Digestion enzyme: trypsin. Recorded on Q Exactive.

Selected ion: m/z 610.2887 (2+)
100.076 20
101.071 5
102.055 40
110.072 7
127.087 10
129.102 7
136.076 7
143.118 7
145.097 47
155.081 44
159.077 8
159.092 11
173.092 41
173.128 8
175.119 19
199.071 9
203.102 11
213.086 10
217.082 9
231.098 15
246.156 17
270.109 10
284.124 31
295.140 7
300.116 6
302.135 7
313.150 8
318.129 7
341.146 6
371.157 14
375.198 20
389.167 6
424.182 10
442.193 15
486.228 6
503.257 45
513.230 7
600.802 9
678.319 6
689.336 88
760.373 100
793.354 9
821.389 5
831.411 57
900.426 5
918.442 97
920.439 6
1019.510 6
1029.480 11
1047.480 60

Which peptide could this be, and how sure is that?
- ATESAAWQEAR (99%)

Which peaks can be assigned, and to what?
760.373 = y6, 918.442 = y8, 689.336 = y5, 1047.480 = y9, 831.411 = y7, 145.097 = a2, 503.257 = y4, 155.081 = b2-H2O, 173.092 = b2, 102.055 = E immonium, 284.124 = b3-H2O, 375.198 = y3, 175.119 = y1, 246.156 = y2, 231.098 = TE internal, 442.193 = b5-H2O, 371.157 = b4-H2O, 159.092 = W immonium, 203.102 = TE-CO internal, 1029.480 = y9-H2O, 213.086 = TE-H2O internal, 199.071 = ES-H2O internal, 217.082 = ES internal, 159.077 = SA internal, 302.135 = b3, 318.129 = TES internal, 513.230 = b6-H2O, 389.167 = b4, 486.228 = y4-NH3, 101.071 = Q immonium, 900.426 = y8-H2O

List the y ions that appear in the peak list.
y1, y2, y3, y4, y5, y6, y7, y8 and y9.

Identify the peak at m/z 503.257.
m/z 503.257 is labelled y4, which refers to the last 4 residues (QEAR), charge 1+.

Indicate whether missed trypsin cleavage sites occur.
No, none.

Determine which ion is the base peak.
m/z 760.373 is identified as y6, representing the last 6 residues (AWQEAR), charge 1+.